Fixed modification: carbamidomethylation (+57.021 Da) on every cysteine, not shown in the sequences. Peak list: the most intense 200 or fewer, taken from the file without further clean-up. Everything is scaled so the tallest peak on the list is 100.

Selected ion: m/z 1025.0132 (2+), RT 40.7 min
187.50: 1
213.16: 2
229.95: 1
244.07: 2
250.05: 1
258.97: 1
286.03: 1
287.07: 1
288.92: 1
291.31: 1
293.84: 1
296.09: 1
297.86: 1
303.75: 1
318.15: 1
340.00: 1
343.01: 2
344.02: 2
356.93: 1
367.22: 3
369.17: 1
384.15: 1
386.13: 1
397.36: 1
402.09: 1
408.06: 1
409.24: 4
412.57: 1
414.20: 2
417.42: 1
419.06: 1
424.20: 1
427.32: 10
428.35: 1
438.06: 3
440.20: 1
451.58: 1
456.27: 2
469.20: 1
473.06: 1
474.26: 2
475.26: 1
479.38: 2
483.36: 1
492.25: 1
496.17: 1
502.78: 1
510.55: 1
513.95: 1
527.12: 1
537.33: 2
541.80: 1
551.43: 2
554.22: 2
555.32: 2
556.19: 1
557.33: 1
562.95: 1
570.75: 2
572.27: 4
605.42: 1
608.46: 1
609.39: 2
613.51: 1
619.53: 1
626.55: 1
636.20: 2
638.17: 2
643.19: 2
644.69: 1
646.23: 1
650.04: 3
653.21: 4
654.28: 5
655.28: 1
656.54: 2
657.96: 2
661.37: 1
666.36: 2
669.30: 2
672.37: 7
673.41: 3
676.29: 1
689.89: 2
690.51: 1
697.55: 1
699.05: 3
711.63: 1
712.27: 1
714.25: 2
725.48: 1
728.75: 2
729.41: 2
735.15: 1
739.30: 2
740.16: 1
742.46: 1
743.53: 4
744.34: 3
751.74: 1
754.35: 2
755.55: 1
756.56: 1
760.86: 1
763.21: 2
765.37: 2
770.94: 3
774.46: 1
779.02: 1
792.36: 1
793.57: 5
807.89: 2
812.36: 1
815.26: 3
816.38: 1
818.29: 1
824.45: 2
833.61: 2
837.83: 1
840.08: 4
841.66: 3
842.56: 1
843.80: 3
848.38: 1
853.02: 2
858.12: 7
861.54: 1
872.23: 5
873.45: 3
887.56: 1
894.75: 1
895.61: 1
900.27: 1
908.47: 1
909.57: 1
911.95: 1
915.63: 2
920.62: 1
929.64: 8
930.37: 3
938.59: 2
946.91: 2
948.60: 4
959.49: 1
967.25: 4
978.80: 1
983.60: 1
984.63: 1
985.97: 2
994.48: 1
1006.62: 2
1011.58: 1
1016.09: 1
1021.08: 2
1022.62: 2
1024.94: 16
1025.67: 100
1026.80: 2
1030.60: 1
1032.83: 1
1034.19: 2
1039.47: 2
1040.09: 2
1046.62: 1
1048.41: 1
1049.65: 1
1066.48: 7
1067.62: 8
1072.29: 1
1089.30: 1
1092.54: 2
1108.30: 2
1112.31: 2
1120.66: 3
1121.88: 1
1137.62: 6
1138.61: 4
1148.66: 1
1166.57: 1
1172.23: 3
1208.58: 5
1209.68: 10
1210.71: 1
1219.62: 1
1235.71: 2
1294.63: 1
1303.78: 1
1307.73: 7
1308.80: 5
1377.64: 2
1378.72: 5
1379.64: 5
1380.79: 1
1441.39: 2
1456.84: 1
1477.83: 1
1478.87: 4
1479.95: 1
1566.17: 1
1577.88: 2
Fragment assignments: 672.37 (y7), 743.53 (y8), 872.23 (y9), 929.64 (y10), 1066.48 (y11), 1137.62 (y12), 1208.58 (y13), 1307.73 (y14), 1378.72 (y15), 1477.83 (y16), 572.27 (b6), 742.46 (b8), 841.66 (b9), 983.60 (b11), 1120.66 (b12), 1377.64 (b15), 456.27 (b5-NH3), 554.22 (b6-H2O), 555.32 (b6-NH3), 824.45 (b9-NH3), 1016.09 (precursor-H2O²⁺), 556.19 (b6-NH3+i), 673.41 (y7+i), 842.56 (b9+i), 1138.61 (y12+i), 1308.80 (y14+i), 1379.64 (y15+i)
Peptide matches:
#1 SAANEVVAVAAHGEAPAQSGGR [99%]
Elemental formula: C84H137N29O31; Backbone bonds with an ion: 10 of 21; Protein: Transcriptional regulator, MarR family (TK0001_5374, A0A2N9AXC1); Organism: Methylorubrum extorquens; Neutral mass: 2048.012 Da; Termini: one end was not made by the enzyme; Residues whose order the peaks leave open: S1-V6, P16-R22

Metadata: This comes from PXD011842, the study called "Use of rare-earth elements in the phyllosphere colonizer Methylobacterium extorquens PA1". The biological source of the sample is Methylorubrum extorquens PA1. Enzymatic digestion was performed using trypsin. The spectra come from Orbitrap Fusion, and fragmentation was by HCD. Fragments were measured at unit resolution, so match them within 0.5 m/z.